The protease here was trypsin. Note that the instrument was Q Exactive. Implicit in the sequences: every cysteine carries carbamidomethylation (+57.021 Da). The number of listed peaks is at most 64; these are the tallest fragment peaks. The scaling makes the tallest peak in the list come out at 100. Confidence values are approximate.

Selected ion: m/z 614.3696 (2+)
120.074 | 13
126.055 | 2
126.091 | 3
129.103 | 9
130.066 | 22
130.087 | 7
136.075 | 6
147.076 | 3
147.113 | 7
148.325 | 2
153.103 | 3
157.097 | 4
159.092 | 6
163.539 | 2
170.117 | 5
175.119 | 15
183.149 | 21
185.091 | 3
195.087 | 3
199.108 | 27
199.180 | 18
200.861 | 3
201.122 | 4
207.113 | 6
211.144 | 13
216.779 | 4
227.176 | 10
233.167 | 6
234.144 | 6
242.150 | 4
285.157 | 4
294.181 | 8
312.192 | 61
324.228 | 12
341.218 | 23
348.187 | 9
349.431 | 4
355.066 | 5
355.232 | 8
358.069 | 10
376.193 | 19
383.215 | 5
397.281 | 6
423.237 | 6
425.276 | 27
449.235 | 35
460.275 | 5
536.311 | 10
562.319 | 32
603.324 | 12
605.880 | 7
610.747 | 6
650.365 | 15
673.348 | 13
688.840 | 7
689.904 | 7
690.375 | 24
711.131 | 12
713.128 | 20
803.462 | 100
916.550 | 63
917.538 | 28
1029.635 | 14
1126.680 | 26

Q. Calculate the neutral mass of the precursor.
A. 1226.725 Da, found by subtracting 1.00728 from the m/z and multiplying the difference by 2.

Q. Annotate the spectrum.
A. y1 +K = 147.113 | y2 +S = 234.144 | y3 +N = 348.187 | y4 +T = 449.235 | y5 +L = 562.319 | y6 +Q = 690.375 | y7 +I = 803.462 | y8 +I = 916.550 | y9 +I = 1029.635 | y10 +P = 1126.680 | b2 +TP = 199.108 | b3 +I = 312.192 | b4 +I = 425.276 | y1-H2O = 129.103 | y1-NH3 = 130.087 | y6-NH3 = 673.348 | b3-H2O = 294.181 | a4 = 397.281 | internal PI-CO = 183.149 | internal II-CO = 199.180 | internal PI = 211.144 | internal II = 227.176 | internal IQ = 242.150 | internal PII = 324.228 | internal IIQ = 355.232

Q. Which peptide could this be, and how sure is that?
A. TPIIIQLTNSK
Chance of being right: 99%

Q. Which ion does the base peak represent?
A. The m/z 803.462 peak is y7, meaning the last 7 residues (IQLTNSK), charge 1+.